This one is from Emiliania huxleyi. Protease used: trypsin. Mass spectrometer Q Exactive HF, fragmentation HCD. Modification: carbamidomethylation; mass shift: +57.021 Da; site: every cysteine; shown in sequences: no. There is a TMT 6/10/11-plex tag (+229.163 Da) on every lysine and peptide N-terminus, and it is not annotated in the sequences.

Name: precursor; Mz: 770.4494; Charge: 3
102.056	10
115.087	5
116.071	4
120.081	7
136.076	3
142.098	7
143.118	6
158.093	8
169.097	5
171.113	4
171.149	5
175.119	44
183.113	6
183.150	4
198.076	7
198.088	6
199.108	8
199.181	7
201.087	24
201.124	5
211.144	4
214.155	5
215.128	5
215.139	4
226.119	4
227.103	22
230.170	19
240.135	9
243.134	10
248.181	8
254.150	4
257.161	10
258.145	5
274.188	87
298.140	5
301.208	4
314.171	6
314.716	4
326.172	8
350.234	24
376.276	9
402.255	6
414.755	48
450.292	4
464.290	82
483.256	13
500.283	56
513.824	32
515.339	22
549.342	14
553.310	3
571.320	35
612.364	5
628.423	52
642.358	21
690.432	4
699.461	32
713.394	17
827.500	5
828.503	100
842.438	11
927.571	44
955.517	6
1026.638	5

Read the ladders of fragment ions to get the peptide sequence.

Precursor m/z 770.4494, charge 3+, neutral mass 2308.326 Da.

y series | from C-terminus | start H2O + H+ (19.018):
y1 175.119: +156.101 = R
y2 274.188: +99.069 = V
y4 500.283: +226.095 = a gap that fits E + P (order open)
y5 571.320: +71.037 = A
y6 642.358: +71.038 = A
y7 713.394: +71.036 = A
y8 842.438: +129.044 = E
y9 955.517: +113.079 = L/I
MH+ exceeds the last y ion by 1353.82, corresponding to residues not identified by this step

b series, read from the N-terminus, beginning at a proton (1.007):
b1 301.208: +300.201 = A with the terminal +229.16
b2 402.255: +101.047 = T
b3 515.339: +113.084 = L/I
b4 628.423: +113.084 = L/I
b5 699.461: +71.038 = A
b6 828.503: +129.042 = E
b7 927.571: +99.068 = V
b8 1026.638: +99.067 = V

Given the precursor mass, the b ion at 1026.638 and the y ion at 955.517 break bonds that are 328.19 apart: residues not identified by this step

Result: ATLLAEVV<328.19>LEAAA<226.095>VR, incomplete where a mass is shown. L stands for leucine or isoleucine, which have the same mass.

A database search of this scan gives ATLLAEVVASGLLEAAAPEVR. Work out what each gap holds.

ASGL accounts for the 328.19 gap (calc. 328.175).
PE accounts for the 226.095 gap (calc. 226.095).
Total: 2308.321 Da calculated, 2308.326 Da from the precursor.

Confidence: almost certain
Identified fragments: {"175.119": "y1 +R", "274.188": "y2 +V", "500.283": "y4 +PE", "571.320": "y5 +A", "642.358": "y6 +A", "713.394": "y7 +A", "842.438": "y8 +E", "955.517": "y9 +L", "301.208": "b1 +A", "402.255": "b2 +T", "515.339": "b3 +L", "628.423": "b4 +L", "699.461": "b5 +A", "828.503": "b6 +E", "927.571": "b7 +V", "1026.638": "b8 +V", "158.093": "y1-NH3", "257.161": "y2-NH3", "483.256": "y4-NH3", "553.310": "y5-H2O", "143.118": "int(VA-CO)", "169.097": "int(AP)", "171.113": "int(VA)", "199.108": "int(PE-CO)", "201.087": "int(AE)", "215.139": "int(TL)", "227.103": "int(PE)", "240.135": "int(AAP)", "243.134": "int(LE)", "258.145": "int(VAS)", "298.140": "int(APE)", "314.171": "int(LAE)", "326.172": "int(PEV)", "102.056": "imm(E)", "230.170": "whole tag"}